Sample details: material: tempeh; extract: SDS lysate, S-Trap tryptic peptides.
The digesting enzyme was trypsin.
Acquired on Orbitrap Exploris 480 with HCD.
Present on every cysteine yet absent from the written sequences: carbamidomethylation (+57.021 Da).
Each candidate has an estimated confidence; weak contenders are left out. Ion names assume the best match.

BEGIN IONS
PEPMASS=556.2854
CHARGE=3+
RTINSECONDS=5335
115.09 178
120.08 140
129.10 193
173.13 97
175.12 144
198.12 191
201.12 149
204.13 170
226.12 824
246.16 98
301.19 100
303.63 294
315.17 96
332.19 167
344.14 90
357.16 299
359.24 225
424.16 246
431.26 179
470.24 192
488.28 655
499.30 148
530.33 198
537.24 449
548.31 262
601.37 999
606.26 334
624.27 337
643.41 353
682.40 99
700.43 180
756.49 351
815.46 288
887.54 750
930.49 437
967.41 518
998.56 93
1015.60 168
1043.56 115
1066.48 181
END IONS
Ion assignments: y1 +R = 175.12; y2 +A = 246.16; y3 +I = 359.24; y4 +E = 488.28; y5 +I = 601.37; y5 2+ = 301.19; y6 +V = 700.43; y7 +D = 815.46; y8 +D = 930.49; y9 +L = 1043.56; b4 = 424.16; b5 +I = 537.24; b6 +S = 624.27; b9 +LDD = 967.41; b10 +V = 1066.48; b6-H2O = 606.26; b6-H2O 2+ = 303.63; internal IS-CO = 173.13; internal IS = 201.12; internal NIS = 315.17; internal LDD = 344.14
Assignment: HN[+0.9840]GNISLDDVIEIAR
Reliability: 0.90
Alternatives: HNGN[+0.9840]ISLDDVIEIAR (prob. 0.10)
Positional isomers that this scan does not fully resolve.
Modifications: deamidation on N2 | Elemental formula: C70H115N21O26 | Intensity explained: 55% | Backbone bonds with an ion: 11 of 14 | Order not shown by the fragments: H1-N4